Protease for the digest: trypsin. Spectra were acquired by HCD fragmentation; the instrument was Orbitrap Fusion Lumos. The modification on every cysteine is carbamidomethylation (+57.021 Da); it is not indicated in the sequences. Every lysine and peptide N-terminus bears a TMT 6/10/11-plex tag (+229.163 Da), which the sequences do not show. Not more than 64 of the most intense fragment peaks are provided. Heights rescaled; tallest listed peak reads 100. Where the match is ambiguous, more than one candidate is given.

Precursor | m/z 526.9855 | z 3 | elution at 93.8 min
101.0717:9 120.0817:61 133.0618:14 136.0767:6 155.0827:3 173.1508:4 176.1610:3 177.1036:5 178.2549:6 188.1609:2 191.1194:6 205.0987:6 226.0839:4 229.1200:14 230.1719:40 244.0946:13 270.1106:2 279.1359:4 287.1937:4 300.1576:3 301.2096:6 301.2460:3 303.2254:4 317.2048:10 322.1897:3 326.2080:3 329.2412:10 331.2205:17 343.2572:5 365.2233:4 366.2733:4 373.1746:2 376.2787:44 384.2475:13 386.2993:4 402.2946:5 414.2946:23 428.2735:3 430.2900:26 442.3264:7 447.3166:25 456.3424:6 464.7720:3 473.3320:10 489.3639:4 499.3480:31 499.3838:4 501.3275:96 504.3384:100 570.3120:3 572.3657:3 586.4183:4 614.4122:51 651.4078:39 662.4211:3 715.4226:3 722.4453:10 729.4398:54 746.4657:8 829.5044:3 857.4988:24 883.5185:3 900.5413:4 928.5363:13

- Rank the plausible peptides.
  {"SLALDQAFGAK": "99%"}

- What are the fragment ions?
  101.0717 is Imm-Q; 120.0817 is Imm-F; 177.1036 is FG-CO internal; 205.0987 is FG internal; 229.1200 is LD internal; 230.1719 is intact tag; 244.0946 is DQ internal; 300.1576 is ALD internal; 317.2048 is b1; 326.2080 is y4++; 376.2787 is y1; 402.2946 is a2; 430.2900 is b2; 447.3166 is y2; 473.3320 is a3; 501.3275 is b3; 504.3384 is y3; 586.4183 is a4; 614.4122 is b4; 651.4078 is y4; 722.4453 is y5; 729.4398 is b5; 829.5044 is a6; 857.4988 is b6; 900.5413 is a7; 928.5363 is b7

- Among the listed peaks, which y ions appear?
  y1, y2, y3, y4 and y5.

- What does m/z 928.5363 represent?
  The ion observed at m/z 928.5363 is b7. It represents the first 7 residues (SLALDQA), charge 1+.

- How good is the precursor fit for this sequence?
  The calculated value is m/z 526.9800, and the resulting error is +10.4 ppm.